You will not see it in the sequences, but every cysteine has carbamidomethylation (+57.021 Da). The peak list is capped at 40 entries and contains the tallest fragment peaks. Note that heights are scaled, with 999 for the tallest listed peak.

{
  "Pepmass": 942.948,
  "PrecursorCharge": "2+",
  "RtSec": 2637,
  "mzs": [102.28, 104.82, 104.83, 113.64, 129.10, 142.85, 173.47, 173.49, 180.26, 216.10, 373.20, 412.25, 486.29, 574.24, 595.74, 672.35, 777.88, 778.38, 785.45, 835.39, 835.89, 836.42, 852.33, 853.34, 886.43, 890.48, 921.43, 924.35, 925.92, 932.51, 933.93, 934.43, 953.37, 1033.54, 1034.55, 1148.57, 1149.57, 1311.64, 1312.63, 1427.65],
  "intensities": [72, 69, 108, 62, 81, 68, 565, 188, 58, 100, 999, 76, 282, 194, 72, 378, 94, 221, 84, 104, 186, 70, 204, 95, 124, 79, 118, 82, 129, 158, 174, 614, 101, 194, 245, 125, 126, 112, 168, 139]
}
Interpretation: NTDKDYDTFLGELPEK (confidence 99%)
Mods: none | Molecular formula: C83H125N19O31 | Calculated monoisotopic mass: 1883.8789 Da | Matched intensity: 59% | Bond coverage: 9 of 15 | From protein: Cofilin (adf1, B6K344) | Residues: 45-60 | Species: Schizosaccharomyces japonicus | Observed mass: 1883.881 Da | Residues whose order the peaks leave open: N1-T2, K4-D5, F9-L10, G11-E12, P14-K16
Fragment assignments:
y(3)+	373.20
y(4)+	486.29
y(6)+	672.35
y(8)+	932.51
y(9)+	1033.54
y(10)+	1148.57
y(11)+	1311.64
y(13)++	777.88
y(14)++	835.39
b(2)+	216.10
b(5)+	574.24
b(7)+	852.33
b(8)+	953.37
y(1)-H2O+	129.10
prec-H2O++	933.93
prec-NH3++	934.43
y(14)++ isotope	835.89
y(10)+ isotope	1149.57

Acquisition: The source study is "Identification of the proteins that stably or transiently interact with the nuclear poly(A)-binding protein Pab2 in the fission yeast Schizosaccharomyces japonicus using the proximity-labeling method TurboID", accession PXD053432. Material from Schizosaccharomyces japonicus was analysed. Conditions of this sample: material: vegetative cells; genotype: parental strain (untagged); treatment: no bait (parental control); extract: streptavidin enrichment of biotinylated proteins. Digestion of the proteins employed trypsin. The measurements used Orbitrap Fusion as the mass spectrometer and HCD for fragmentation.